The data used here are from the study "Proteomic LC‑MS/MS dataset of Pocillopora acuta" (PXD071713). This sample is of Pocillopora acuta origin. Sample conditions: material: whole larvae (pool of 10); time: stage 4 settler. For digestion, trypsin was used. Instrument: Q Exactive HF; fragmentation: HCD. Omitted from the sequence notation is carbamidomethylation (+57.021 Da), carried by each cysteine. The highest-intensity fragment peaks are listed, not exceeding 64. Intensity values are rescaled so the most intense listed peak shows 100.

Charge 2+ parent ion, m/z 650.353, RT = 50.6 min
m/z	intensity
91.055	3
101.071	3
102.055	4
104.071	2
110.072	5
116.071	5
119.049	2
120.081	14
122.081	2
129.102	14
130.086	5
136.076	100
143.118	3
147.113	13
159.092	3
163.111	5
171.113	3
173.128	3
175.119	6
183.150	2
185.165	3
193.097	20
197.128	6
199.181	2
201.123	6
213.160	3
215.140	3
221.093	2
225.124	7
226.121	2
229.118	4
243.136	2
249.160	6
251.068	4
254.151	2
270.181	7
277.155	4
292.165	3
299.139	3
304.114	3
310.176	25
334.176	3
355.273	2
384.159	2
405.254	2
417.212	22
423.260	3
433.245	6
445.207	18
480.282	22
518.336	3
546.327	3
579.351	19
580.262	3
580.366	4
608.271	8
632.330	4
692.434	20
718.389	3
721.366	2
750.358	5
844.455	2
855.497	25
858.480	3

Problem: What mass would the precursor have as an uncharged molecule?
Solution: The expression (m/z − 1.00728) × 2 evaluates to 1298.691 Da.

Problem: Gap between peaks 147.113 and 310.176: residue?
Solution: Spacing 163.063 -> tyrosine (Y), residue mass 163.063.

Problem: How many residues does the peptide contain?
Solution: Residues: 11.

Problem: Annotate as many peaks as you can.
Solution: 147.113 y1 +K | 310.176 y2 +Y | 423.260 y3 +I | 480.282 y4 +G | 579.351 y5 +V | 692.434 y6 +L | 855.497 y7 +Y | 225.124 b2 +[-17.0265]-QL | 445.207 b4 +GY | 608.271 b5 +Y | 129.102 y1-H2O | 130.086 y1-NH3 | 292.165 y2-H2O | 197.128 a2 | 254.151 a3 | 417.212 a4 | 143.118 int. LG-CO | 171.113 int. LG | 185.165 int. LV-CO | 193.097 int. GY-CO | 213.160 int. LV | 221.093 int. GY | 249.160 int. YL-CO | 270.181 int. LVG | 277.155 int. YL | 334.176 int. LGY | 384.159 int. GYY | 433.245 int. YLVG | 101.071 immonium Q | 136.076 immonium Y

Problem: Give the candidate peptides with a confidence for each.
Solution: [-17.0265]-QLGYYLVGIYK [very high]

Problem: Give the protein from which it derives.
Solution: Uncharacterized protein (pdam_00025269, A0A3M6UFQ8, Pocillopora damicornis), residues 190 to 200; number of other genes with the same peptide: 1.

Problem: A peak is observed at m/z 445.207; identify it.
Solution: m/z 445.207 corresponds to b4, i.e. the first 4 residues (QLGY), charge 1+.